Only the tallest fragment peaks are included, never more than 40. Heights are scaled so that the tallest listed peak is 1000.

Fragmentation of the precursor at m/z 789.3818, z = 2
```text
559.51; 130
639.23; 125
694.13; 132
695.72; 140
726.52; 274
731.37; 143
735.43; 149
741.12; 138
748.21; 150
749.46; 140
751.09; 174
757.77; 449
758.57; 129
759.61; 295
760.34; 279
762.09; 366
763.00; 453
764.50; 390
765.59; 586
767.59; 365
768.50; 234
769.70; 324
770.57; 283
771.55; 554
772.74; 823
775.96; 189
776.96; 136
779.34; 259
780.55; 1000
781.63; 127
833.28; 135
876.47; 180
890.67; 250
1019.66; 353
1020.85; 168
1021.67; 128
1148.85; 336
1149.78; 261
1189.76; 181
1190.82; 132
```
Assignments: y8 (890.67) | y9 +E (1019.66) | y10 +E (1148.85) | y11++ +K (639.23) | y12++ +L (695.72) | b5 (559.51) | b11 (1189.76) | precursor-H2O++ (780.55) | y9 isotope (1020.85) | y10 isotope (1149.78) | b11 isotope (1190.82)
Best hit: STLKEEGEEADLEK
Assignment confidence: high
Lower-ranked matches: none
Precursor mass error: +1.4 ppm
Matched intensity: 28%
Bonds covered: 6 of 13
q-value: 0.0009

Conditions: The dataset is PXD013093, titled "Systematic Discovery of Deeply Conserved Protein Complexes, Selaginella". The sample analysed here came from Selaginella moellendorffii. Conditions of this sample: run type: fraction series; material: green tissue; extract: native protein extract, size exclusion chromatography; fraction: SEC fraction 12. The peptides come from proteins digested with trypsin. Spectrometer: Orbitrap Fusion Lumos. MS2 resolution: low (0.5 m/z tolerance).